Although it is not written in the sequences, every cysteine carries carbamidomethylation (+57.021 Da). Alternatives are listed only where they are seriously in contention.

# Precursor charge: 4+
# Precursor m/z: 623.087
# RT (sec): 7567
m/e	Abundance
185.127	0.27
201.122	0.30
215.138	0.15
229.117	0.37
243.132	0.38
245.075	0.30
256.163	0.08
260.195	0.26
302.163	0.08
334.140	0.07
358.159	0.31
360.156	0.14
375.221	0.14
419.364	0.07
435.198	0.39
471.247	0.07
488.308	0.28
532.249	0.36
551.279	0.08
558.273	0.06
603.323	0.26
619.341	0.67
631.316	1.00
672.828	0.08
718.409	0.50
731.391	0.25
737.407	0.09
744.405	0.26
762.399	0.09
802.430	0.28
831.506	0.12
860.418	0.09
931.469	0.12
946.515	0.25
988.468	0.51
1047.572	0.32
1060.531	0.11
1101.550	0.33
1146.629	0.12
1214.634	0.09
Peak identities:
y2 +LK: 260.195
y3 +D: 375.221
y4 +L: 488.308
y5 +M: 619.341
y6 +V: 718.409
y7 +L: 831.506
y8 +D: 946.515
y9 +T: 1047.572
y10 +V: 1146.629
b3 +RYD: 435.198
b4 +P: 532.249
b5 +V: 631.316
b6 +I: 744.405
b8 +DE: 988.468
b9 +L: 1101.550
b9++: 551.279
b10 +L: 1214.634
b2-H2O: 302.163
a5: 603.323
internal VT: 201.122
internal EL-CO: 215.138
internal ID: 229.117
internal EL: 243.132
internal DE: 245.075
internal IDE: 358.159
internal MLD: 360.156
Call: RYDPVIDELLEVTDLVMLDLK (0.99)
Chemical formula: C112H185N25O36S
Explained intensity: 82%
Bonds covered: 16 of 20
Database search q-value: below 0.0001
Protein match: Pyruvate formate-lyase 1-activating enzyme (pflA, P0A9N6)
Location: 112-132
Measured neutral mass: 2488.319 Da

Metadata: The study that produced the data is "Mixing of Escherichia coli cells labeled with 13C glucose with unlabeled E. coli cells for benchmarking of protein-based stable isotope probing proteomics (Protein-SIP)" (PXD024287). Biological source: Escherichia coli. The sample: strain: K-12; material: cell pellet; medium: M9 minimal medium with glucose. Proteins were cut into peptides with trypsin. Instrument: Q Exactive Plus (fragmentation by HCD).